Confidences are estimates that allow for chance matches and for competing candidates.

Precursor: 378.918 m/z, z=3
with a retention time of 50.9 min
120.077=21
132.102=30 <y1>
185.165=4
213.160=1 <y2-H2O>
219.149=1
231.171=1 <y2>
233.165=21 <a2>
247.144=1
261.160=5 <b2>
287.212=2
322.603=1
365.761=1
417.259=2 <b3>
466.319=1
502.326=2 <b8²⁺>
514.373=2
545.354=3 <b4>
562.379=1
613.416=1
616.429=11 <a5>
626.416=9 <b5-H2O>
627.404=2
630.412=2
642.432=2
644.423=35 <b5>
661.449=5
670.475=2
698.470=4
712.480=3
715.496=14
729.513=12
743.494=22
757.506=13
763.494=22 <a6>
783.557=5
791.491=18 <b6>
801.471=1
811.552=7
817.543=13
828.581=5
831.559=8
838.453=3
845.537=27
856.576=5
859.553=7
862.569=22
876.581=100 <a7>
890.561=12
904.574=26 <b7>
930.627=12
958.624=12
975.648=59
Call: FIRKVFLVL
Probability: 99%
Other candidates: nothing close
Calculated monoisotopic mass: 1133.7325 Da; Bonds covered: 7 of 8; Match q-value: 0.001; Taxon: Homo sapiens

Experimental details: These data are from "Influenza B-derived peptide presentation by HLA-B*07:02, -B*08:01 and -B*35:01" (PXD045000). The sample comes from Homo sapiens. Sample details: strain: C1R.B*07:02; material: B-lymphoblastoid cells; genotype: transfected with HLA-B*07:02; treatment: uninfected; extract: HLA class I peptides immunopurified with W6/32 antibody; fraction: pool 7. Measurement was carried out with no protease digestion. Instrument: Q Exactive.